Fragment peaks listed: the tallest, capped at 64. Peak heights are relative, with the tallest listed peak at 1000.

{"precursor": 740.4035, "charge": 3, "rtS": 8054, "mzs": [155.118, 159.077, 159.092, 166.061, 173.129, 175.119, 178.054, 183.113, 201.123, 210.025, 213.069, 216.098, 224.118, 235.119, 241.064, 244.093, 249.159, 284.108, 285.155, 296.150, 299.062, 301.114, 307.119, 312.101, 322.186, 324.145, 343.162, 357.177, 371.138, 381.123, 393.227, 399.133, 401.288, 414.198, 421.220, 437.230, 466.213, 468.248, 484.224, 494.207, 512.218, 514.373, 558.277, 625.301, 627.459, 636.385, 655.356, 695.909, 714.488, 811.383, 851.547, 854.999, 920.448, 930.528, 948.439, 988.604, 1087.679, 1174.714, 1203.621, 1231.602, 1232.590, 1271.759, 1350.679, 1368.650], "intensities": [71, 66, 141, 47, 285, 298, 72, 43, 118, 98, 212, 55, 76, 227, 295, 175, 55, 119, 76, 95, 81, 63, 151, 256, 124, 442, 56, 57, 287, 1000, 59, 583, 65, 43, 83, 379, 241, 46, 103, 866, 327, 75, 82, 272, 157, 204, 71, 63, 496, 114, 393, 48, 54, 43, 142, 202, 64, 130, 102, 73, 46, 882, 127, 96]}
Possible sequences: {"C[Pyro-carbamidomethyl]PASILWHPSVHHSLLLLR": "leaning, 75%"}
Observed mass: 2218.189 Da
Peak labels:
- 159.08: int AS
- 159.09: immonium W
- 173.13: int SI-CO
- 175.12: y1+
- 183.11: int SI-H2O
- 201.12: int SI
- 213.07: a2+
- 235.12: int HP
- 241.06: b2+
- 284.11: a3+
- 296.15: int WH-CO
- 312.10: b3+
- 324.15: int WH
- 371.14: a4+
- 381.12: b4-H2O+
- 399.13: b4+
- 401.29: y3+
- 421.22: int HPSV
- 437.23: int LWH
- 484.22: a5+
- 494.21: b5-H2O+
- 512.22: b5+
- 514.37: y4+
- 558.28: int PSVHH
- 625.30: b6+
- 627.46: y5+
- 636.39: y11++
- 695.91: y12-H2O++
- 714.49: y6+
- 811.38: b7+
- 851.55: y7+
- 920.45: a8+
- 948.44: b8+
- 988.60: y8+
- 1087.68: y9+
- 1174.71: y10+
- 1231.60: b11+
- 1271.76: y11+
- 1368.65: b12+

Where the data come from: Species listed for the study: Leishmania tarentolae and Trypanosoma cruzi cruzi. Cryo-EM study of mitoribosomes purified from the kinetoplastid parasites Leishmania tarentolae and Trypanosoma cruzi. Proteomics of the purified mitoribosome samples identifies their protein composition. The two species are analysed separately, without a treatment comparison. Cleaved with trypsin. Fragmentation: HCD; instrument: Q Exactive.